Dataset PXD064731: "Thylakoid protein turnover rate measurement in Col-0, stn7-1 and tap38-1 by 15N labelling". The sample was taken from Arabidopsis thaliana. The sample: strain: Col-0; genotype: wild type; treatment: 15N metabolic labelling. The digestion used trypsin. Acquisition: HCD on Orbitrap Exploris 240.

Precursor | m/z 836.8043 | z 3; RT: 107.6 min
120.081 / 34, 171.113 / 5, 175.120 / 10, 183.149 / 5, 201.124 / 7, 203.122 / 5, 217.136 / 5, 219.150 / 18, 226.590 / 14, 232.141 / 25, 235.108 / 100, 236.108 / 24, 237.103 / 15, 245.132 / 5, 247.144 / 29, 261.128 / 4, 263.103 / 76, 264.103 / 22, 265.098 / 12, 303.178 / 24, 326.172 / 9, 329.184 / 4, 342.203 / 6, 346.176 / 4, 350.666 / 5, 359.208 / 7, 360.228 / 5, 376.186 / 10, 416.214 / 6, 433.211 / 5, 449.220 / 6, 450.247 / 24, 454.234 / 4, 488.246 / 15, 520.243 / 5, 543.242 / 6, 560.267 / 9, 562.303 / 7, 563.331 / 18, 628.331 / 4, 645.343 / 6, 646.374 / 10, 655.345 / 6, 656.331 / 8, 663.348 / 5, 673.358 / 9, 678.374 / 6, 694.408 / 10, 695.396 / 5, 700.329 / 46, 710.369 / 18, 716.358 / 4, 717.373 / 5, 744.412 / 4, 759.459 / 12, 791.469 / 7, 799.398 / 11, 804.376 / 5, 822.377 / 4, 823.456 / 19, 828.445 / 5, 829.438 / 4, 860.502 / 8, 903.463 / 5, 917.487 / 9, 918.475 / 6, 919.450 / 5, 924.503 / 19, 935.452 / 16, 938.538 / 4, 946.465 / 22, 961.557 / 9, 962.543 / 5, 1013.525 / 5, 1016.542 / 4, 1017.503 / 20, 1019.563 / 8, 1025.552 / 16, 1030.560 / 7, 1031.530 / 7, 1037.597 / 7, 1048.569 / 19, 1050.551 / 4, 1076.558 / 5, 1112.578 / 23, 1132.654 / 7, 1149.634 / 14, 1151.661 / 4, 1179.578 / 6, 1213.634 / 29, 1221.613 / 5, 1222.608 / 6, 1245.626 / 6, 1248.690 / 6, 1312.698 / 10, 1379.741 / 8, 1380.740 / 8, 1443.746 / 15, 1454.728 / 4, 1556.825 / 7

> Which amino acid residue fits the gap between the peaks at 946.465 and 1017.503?
The gap is 71.038, which matches alanine (A), residue mass 71.037.

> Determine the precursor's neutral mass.
Mass (neutral) 2507.391 Da, computed as (m/z − 1.00728) × 3.

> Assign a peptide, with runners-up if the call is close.
VFLPIDPGVVLLDIAFVPDEPSR, almost certain, 99%

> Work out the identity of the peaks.
120.081 is imm F, 175.120 is y1, 219.150 is a2, 247.144 is b2, 326.172 is PID internal, 342.203 is LLD internal, 350.666 is y6++, 359.208 is y3, 360.228 is b3, 488.246 is y4, 700.329 is y6, 799.398 is y7, 938.538 is b9, 946.465 is y8, 1017.503 is y9, 1037.597 is b10, 1112.578 is y10-H2O, 1245.626 is y11

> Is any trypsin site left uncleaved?
No, none.